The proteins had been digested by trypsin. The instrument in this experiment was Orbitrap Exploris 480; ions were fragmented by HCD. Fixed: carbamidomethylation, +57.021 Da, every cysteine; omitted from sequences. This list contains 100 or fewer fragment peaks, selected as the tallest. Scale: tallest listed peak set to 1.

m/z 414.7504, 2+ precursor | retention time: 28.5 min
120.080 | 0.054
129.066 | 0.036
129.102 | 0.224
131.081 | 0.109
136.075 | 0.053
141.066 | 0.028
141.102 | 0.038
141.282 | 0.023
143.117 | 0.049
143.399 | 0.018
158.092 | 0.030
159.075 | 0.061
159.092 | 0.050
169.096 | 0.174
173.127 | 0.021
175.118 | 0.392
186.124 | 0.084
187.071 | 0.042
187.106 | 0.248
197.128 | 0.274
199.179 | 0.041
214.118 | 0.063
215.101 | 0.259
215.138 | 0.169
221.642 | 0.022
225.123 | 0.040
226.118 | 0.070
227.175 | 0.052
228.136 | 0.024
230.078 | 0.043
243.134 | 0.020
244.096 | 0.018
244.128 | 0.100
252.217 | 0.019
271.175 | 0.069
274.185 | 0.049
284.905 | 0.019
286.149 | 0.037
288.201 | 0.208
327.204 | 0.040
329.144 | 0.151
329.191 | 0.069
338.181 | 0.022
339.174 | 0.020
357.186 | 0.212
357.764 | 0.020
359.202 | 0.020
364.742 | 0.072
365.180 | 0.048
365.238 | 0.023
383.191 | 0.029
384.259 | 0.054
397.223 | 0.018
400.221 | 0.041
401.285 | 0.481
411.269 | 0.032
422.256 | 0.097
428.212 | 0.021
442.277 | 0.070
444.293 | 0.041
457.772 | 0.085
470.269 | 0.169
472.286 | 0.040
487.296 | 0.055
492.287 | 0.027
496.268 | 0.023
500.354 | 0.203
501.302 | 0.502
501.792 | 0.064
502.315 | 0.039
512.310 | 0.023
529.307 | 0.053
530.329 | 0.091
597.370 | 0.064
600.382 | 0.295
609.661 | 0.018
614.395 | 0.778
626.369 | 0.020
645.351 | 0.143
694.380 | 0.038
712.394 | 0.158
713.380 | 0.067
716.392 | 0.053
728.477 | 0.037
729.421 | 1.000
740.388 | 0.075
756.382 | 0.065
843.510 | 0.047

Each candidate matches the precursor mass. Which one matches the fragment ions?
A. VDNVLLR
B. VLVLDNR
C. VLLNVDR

A - VDNVLLR. b and y ions matched to peaks: 9 for A, 2 for B and 2 for C.

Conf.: 99%
Peaks accounted for: 175.118 [y1] | 288.201 [y2] | 401.285 [y3] | 500.354 [y4] | 614.395 [y5] | 729.421 [y6] | 215.101 [b2] | 329.144 [b3] | 428.212 [b4] | 158.092 [y1-NH3] | 271.175 [y2-NH3] | 384.259 [y3-NH3] | 597.370 [y5-NH3] | 712.394 [y6-NH3] | 187.106 [a2] | 186.124 [int NV-CO] | 199.179 [int LL-CO] | 214.118 [int NV] | 227.175 [int LL] | 230.078 [int DN]